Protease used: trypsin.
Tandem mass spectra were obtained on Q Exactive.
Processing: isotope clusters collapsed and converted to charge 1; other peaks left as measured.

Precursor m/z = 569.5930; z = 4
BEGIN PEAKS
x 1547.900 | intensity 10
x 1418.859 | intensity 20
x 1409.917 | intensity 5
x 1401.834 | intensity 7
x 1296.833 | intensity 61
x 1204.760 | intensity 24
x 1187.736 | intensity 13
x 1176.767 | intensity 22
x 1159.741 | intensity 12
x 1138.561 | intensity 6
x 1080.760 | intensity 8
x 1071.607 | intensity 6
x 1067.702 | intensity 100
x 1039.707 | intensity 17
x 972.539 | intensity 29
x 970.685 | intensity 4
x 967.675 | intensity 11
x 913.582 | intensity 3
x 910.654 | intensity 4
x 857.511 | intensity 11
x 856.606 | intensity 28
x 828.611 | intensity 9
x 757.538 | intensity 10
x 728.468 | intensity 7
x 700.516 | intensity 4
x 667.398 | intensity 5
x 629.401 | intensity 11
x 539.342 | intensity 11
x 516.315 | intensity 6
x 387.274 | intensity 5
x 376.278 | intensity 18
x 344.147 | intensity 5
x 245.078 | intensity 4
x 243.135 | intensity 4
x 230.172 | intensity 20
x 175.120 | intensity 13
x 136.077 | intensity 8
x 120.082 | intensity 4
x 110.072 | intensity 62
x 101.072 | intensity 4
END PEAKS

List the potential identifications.
* (tmt)-GIK(tmt)VPNHVDEVLEIVR | 0.99

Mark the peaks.
  110.07 immonium H
  175.12 y(1)
  230.17 whole tag
  243.14 LE internal
  245.08 DE internal
  344.15 VDE internal
  387.27 y(3)
  516.32 y(4)
  629.40 y(5)
  728.47 y(6)
  757.54 b(3)
  828.61 a(4)
  856.61 b(4)
  857.51 y(7)
  972.54 y(8)
  1039.71 a(6)
  1067.70 b(6)
  1071.61 y(9)
  1176.77 a(7)
  1187.74 b(7)-17
  1204.76 b(7)
  1401.83 b(9)-17
  1418.86 b(9)
  1547.90 b(10)

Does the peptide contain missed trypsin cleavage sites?
1 altogether: after K3.

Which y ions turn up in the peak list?
y1, y3, y4, y5, y6, y7, y8 and y9.

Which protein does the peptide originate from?
thioredoxin-dependent peroxiredoxin (H16_A2269, Q0K9F5), residues 137 to 152.